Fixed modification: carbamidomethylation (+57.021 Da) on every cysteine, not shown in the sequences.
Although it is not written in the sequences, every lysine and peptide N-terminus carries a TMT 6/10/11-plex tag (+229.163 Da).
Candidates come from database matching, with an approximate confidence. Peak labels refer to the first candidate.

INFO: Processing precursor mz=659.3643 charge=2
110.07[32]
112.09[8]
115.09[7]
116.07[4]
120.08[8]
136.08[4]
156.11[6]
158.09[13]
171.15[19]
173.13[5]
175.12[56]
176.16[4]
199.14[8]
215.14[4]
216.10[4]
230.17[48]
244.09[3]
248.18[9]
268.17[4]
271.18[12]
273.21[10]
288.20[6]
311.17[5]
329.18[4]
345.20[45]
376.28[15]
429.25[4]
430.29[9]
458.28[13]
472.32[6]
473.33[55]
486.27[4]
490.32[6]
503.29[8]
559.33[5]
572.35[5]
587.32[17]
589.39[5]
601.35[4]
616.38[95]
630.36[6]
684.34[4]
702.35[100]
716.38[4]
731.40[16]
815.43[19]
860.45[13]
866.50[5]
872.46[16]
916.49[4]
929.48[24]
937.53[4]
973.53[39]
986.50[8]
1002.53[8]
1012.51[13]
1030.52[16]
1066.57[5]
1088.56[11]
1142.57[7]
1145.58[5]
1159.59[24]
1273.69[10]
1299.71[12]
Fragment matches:
175.12 y1+
288.20 y2+
503.29 y5+
616.38 y6+
731.40 y7+
860.45 y8+
973.53 y9+
345.20 b1+
458.28 b2+
587.32 b3+
702.35 b4+
815.43 b5+
872.46 b6+
929.48 b7+
1030.52 b8+
158.09 y1-NH3+
271.18 y2-NH3+
429.25 y4-NH3+
486.27 y5-NH3+
684.34 b4-H2O+
1012.51 b8-H2O+
430.29 a2+
559.33 a3+
1002.53 a8+
215.14 internal TL
216.10 internal GGT
329.18 internal LGGT
112.09 immonium R-NH3
230.17 tag ion
Proposed peptide: DIEDLGGTLR (very strong)
PTMs: only the fixed ones; Molecular formula: C53[13C]4H97N14[15N]O20; Calculated mass: 1316.7139 Da; Share of listed intensity explained: 65%; Bond coverage: 9 of 9; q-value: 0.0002; Protein match: CTP synthase (pyrG, P65923); Location: 424-433; Neutral mass: 1316.714 Da

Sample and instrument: Source species: Staphylococcus aureus. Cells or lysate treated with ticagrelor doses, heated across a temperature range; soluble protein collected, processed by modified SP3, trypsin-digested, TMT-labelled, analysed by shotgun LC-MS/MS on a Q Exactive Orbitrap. Experimental condition: tmt mix: ticagrelor doses and temperatures (2D thermal proteome profiling). Protein digestion was performed with trypsin. Data were collected on Q Exactive.